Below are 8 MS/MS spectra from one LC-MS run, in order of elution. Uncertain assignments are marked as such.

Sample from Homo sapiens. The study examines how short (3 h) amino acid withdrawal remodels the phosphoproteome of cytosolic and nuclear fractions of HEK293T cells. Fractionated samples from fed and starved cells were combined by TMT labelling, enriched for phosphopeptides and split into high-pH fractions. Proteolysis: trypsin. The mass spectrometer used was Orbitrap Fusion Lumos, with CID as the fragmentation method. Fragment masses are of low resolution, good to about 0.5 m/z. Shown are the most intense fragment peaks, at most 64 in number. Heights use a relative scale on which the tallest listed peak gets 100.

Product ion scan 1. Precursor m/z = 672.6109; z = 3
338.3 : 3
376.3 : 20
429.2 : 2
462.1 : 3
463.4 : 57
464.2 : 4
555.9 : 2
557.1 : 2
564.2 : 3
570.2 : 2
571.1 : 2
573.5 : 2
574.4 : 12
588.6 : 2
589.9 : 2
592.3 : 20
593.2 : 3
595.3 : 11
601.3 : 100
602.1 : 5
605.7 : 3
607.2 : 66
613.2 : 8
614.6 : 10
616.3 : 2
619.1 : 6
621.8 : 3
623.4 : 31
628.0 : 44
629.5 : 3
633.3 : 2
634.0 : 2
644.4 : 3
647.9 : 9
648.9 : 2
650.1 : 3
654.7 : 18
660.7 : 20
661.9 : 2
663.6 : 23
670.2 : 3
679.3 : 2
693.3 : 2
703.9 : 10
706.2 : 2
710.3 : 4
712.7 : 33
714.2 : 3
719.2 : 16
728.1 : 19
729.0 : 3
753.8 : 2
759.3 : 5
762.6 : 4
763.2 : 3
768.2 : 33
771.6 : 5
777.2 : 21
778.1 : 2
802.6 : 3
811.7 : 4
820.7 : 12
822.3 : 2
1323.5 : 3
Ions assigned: y1 = 376.3; y2 = 463.4; y3 = 592.3; y4 = 693.3; y8^2 = 629.5; b2 = 429.2; b4 = 644.4; b5 = 759.3; b9 = 1323.5; b10^2 = 712.7; b11^2 = 777.2; b12^2 = 820.7; y3-18 = 574.4; b8-98^2 = 555.9; b9-98^2 = 613.2; b10-98^2 = 663.6; b10-18^2 = 703.9; b11-98^2 = 728.1; b11-18^2 = 768.2; y2+i = 464.2; y3+i = 593.2
Suggested sequence: (+229.16)-AQTNDS(+79.97)DS(+79.97)DTESK(+229.16)
P(correct): 0.85
Organism: Homo sapiens

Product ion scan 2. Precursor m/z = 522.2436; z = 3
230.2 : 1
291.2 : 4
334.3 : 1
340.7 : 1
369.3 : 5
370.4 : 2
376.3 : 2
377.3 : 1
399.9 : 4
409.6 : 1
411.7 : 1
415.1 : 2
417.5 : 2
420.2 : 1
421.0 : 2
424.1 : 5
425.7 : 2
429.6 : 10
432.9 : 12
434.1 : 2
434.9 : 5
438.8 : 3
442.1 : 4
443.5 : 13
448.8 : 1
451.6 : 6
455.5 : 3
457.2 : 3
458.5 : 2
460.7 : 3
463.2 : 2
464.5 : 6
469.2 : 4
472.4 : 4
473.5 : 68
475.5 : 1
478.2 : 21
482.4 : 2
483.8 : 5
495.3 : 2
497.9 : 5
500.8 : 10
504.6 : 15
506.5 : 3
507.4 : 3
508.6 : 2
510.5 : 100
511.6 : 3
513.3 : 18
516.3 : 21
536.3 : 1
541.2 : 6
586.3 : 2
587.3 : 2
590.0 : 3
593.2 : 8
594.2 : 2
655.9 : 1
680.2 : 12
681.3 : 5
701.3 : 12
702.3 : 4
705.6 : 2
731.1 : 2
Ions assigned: y3 = 369.3; y5 = 593.2; y6 = 680.2; y8^2 = 432.9; b2 = 472.4; b4 = 701.3; b6^2 = 443.5; b7-18^2 or b7-17^2 = 478.2; precursor-18^3 = 516.3; y3+i = 370.4; y5+i = 594.2; y6+i = 681.3; b4+i = 702.3
Suggested sequence: (+229.16)-LEDNPSSGS(+79.97)PPR
P(correct): 0.80
Next best: (+229.16)-LEDNPSS(+79.97)GSPPR, 0.10
Positional isomers that this scan does not fully resolve.
Organism: Homo sapiens

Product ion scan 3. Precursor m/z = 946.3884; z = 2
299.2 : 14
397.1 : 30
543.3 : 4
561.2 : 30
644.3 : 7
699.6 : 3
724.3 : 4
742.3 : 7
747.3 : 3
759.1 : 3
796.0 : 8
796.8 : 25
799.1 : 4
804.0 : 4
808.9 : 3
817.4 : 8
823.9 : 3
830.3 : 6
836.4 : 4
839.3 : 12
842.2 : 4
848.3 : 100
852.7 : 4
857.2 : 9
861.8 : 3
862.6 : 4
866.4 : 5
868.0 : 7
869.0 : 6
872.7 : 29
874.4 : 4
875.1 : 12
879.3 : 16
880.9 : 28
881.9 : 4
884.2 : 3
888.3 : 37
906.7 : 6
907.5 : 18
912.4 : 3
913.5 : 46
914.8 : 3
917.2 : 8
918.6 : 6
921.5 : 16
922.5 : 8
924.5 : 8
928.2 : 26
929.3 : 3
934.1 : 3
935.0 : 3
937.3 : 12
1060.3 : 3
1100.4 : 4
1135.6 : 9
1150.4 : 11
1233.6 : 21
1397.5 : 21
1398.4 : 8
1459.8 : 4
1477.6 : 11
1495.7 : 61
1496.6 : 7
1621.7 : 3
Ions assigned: y5 = 561.2; y6 = 742.3; y7 = 857.2; y13 = 1495.7; b1 = 397.1; b5 = 817.4; b8 = 1150.4; y5-18 = 543.3; y6-98 = 644.3; y6-18 = 724.3; y7-18 = 839.3; y13-98 = 1397.5; y13-18 = 1477.6; y13-98+i = 1398.4; y13+i = 1496.6
Suggested sequence: (+229.16)-S(+79.97)PPPESMDT(+79.97)PTSTR
P(correct): 0.85
Organism: Homo sapiens

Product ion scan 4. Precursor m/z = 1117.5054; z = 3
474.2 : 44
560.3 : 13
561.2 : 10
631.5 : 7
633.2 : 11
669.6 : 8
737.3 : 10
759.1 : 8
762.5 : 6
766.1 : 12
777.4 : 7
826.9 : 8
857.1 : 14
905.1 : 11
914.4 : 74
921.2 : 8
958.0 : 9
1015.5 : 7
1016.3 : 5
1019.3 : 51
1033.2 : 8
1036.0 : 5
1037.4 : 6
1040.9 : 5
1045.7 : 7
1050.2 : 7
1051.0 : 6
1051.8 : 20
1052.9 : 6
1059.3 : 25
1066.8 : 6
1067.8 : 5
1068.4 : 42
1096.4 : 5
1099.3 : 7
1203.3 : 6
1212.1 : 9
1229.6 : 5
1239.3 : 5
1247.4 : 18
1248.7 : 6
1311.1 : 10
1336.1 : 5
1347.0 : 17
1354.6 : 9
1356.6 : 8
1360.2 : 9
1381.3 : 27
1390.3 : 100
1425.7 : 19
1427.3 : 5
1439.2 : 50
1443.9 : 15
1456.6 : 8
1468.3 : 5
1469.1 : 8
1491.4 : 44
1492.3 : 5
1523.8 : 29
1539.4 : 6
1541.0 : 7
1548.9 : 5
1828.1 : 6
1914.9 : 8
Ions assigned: y14 = 1523.8; y14^2 = 762.5; y27^2 = 1439.2; b2 = 474.2; b9^2 = 633.2; b15^2 = 914.4; b16 = 1914.9; b16^2 = 958.0; b21^2 = 1212.1; b26^2 = 1456.6; y7-98 = 759.1; y10-98 = 1015.5; y10-17 = 1096.4; y14-98 = 1425.7; b9-17 = 1248.7; b27-98^2 = 1491.4; b14^2 or y7 = 857.1; y27-98^2 or y26^2 = 1390.3; y10-98+i = 1016.3
Suggested sequence: (+229.16)-EDPQARPLEGSSSEDSPPEGQAPPSHS(+79.97)PR
P(correct): 0.85
Next best: (+229.16)-EDPQARPLEGSSSEDSPPEGQAPPS(+79.97)HSPR, 0.05
Positional isomers that this scan does not fully resolve.
Organism: Homo sapiens

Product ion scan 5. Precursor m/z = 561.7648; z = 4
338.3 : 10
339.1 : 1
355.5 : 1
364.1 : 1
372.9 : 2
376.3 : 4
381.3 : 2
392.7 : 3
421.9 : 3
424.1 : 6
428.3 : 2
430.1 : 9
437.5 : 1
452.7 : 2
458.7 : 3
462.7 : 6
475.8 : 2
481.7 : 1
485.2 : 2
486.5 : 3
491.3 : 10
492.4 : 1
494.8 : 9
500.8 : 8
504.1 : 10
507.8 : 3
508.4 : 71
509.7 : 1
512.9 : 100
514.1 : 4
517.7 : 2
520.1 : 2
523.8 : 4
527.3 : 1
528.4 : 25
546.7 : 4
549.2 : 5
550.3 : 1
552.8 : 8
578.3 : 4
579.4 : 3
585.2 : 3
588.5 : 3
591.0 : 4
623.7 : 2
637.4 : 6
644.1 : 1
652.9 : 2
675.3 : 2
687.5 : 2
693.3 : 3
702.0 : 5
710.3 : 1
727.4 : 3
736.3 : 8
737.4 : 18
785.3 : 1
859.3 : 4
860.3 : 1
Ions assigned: y1 = 376.3; y2 = 491.3; y3 = 578.3; y4^2 = 338.3; b5 = 859.3; b6^2 = 458.7; b3-98 = 549.2; b7-98^2 = 588.5; b9-98^2 = 736.3; y8-98^3 or b5^2 = 430.1; y2+i = 492.4; b3-98+i = 550.3; b5+i = 860.3
Suggested sequence: (+229.16)-SYS(+79.97)PDGK(+229.16)ES(+79.97)PSDK(+229.16)
P(correct): 0.75
Next best: (+229.16)-S(+79.97)YSPDGK(+229.16)ES(+79.97)PSDK(+229.16), 0.25
Positional isomers that this scan does not fully resolve.
Organism: Homo sapiens

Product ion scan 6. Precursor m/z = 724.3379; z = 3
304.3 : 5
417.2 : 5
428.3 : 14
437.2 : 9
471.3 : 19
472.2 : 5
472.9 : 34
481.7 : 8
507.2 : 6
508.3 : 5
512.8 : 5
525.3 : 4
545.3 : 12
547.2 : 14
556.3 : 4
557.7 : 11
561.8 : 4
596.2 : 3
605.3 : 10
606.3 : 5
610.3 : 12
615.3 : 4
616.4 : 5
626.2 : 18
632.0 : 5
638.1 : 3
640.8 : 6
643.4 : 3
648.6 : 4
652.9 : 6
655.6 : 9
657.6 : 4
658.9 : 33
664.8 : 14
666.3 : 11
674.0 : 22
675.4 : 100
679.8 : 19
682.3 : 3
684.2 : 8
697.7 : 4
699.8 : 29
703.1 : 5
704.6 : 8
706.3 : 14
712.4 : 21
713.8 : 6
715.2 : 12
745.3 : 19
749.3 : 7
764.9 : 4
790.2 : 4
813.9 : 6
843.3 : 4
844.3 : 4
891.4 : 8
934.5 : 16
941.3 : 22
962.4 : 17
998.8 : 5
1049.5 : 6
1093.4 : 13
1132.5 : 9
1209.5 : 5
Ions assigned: y3 = 417.2; y4 = 545.3; y6 = 745.3; y8 = 941.3; y8^2 = 471.3; y9^2 = 561.8; y10 = 1209.5; y10^2 = 605.3; y11^2 = 640.8; b4 = 616.4; b6 = 790.2; b7 = 891.4; b8 = 962.4; b9 = 1049.5; b9^2 = 525.3; b12^2 = 713.8; b13^2 = 749.3; b14^2 = 813.9; b16^2 = 934.5; y9-98^2 = 512.8; y10-98^2 = 556.3; y12-18^2 = 682.3; b10-98 = 1132.5; b11-98^2 = 615.3; b14-98^2 = 764.9; a5 = 675.4; b12-98^2 or b11^2 = 664.8
Suggested sequence: (+229.16)-SPSDSSTAST(+79.97)PVAEQIER
P(correct): 0.99
Organism: Homo sapiens

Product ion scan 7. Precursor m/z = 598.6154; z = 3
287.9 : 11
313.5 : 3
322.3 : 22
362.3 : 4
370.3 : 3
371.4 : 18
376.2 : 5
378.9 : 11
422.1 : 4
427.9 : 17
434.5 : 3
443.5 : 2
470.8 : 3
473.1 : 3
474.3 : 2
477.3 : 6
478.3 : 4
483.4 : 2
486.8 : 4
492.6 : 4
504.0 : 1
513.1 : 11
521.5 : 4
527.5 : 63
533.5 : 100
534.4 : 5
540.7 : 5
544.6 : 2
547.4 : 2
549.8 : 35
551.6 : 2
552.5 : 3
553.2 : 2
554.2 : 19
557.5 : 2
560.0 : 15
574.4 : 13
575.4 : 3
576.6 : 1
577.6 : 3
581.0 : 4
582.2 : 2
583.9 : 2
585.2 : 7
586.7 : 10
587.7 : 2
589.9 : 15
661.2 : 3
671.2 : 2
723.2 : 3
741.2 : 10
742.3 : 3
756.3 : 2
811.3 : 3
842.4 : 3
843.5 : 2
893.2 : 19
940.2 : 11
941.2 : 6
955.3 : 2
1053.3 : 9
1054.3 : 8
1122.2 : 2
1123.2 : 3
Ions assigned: y1 = 376.2; y2 = 477.3; y3 = 574.4; y3^2 = 287.9; y4 = 741.2; y4^2 = 371.4; y5^2 = 427.9; b5 = 811.3; b6 = 940.2; b6^2 = 470.8; b7 = 1053.3; b7^2 = 527.5; y4-98^2 = 322.3; y5-98^2 = 378.9; b6-98 = 842.4; b7-98 = 955.3; y3+i = 575.4; y4+i = 742.3; b6-98+i = 843.5; b6+i = 941.2
Suggested sequence: (+229.16)-T(+79.97)PSSEEIS(+79.97)PTK(+229.16)
P(correct): 0.90
Next best: (+229.16)-TPS(+79.97)SEEIS(+79.97)PTK(+229.16), 0.05
Positional isomers that this scan does not fully resolve.
Organism: Homo sapiens

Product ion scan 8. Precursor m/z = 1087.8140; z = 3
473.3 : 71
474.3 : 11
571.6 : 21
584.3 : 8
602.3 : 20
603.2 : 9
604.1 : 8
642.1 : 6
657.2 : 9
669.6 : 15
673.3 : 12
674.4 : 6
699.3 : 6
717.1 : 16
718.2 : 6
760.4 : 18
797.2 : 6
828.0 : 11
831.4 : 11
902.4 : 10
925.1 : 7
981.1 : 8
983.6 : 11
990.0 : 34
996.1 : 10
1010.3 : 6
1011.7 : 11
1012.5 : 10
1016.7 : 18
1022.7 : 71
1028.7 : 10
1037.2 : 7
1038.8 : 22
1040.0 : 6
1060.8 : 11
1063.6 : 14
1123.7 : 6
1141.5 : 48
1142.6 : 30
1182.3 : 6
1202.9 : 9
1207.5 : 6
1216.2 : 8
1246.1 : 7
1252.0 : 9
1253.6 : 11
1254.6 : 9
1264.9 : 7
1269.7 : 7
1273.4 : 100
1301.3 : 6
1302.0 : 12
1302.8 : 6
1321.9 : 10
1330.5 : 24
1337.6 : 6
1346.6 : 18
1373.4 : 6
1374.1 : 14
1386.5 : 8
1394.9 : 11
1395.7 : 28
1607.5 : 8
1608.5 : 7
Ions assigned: y2 = 473.3; y3 = 602.3; y4 = 673.3; y5 = 760.4; y6 = 831.4; y7 = 902.4; y10 = 1141.5; y12 = 1269.7; y17^2 = 828.0; y26^2 = 1273.4; y27^2 = 1302.0; y29^2 = 1374.1; b8 = 717.1; b17 = 1607.5; b29^2 = 1252.0; y3-18 = 584.3; y10-18 = 1123.7; b7-18 = 642.1; b9-17 = 797.2; b29-98^2 = 1202.9; b30-98^2 = 1246.1; b24^2 or b25-98^2 = 1060.8; b28^2 or y25-17^2 = 1216.2; b31^2 or y28^2 = 1330.5; b32^2 or b33-98^2 = 1394.9; y2+i = 474.3; y4+i = 674.4; b8+i = 718.2; y10+i = 1142.6; b17+i = 1608.5
Suggested sequence: (+42.01)-AESGESGGPPGSQDS(+79.97)AAGAEGAGAPAAAASAEPK(+229.16)
P(correct): 0.50
Next best: (+42.01)-AESGESGGPPGS(+79.97)QDSAAGAEGAGAPAAAASAEPK(+229.16), 0.30; (+42.01)-AESGES(+79.97)GGPPGSQDSAAGAEGAGAPAAAASAEPK(+229.16), 0.05; (+42.01)-AES(+79.97)GESGGPPGSQDSAAGAEGAGAPAAAASAEPK(+229.16), 0.05
Positional isomers that this scan does not fully resolve.
Organism: Homo sapiens